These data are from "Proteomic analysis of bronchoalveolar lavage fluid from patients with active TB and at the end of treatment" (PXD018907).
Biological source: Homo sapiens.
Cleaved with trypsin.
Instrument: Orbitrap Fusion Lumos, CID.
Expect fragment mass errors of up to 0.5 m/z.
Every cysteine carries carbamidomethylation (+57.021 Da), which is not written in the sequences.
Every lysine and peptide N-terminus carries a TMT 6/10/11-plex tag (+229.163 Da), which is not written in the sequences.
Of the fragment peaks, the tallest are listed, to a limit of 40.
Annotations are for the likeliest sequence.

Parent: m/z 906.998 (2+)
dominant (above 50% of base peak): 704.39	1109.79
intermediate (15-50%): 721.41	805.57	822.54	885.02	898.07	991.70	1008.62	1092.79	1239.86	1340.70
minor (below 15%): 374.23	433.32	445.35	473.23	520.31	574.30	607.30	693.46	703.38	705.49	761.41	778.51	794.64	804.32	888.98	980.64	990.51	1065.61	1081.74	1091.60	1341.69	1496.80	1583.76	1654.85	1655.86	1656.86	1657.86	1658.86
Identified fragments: [(433.32, "y2"), (520.31, "y3"), (607.30, "y4"), (704.39, "y5"), (805.57, "y6"), (991.70, "y7"), (1092.79, "y8"), (1239.86, "y9"), (1340.70, "y10"), (1496.80, "y12"), (374.23, "b2"), (473.23, "b3"), (574.30, "b4"), (721.41, "b5"), (822.54, "b6"), (1008.62, "b7"), (1109.79, "b8"), (703.38, "b5-H2O"), (990.51, "b7-H2O"), (1091.60, "b8-H2O"), (445.35, "a3"), (693.46, "a5"), (794.64, "a6"), (980.64, "a7"), (1081.74, "a8"), (898.07, "precursor-H2O(2+)"), (705.49, "y5 13C"), (1341.69, "y10 13C")]
Candidate: SGVTFTWTPSSGK, confident
Modified residues: only the fixed ones | Molecular formula: C77[13C]8H131N17[15N]2O24 | Theoretical neutral mass: 1811.9823 Da | Bonds covered: 11 of 12 | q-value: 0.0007 | Source protein: Immunoglobulin heavy constant alpha 1 (IGHA1, P01876) | Position in protein: 156-168 | Taxon: Homo sapiens | Cleavage: one end was not made by the enzyme | Order taken from the database: G12-K13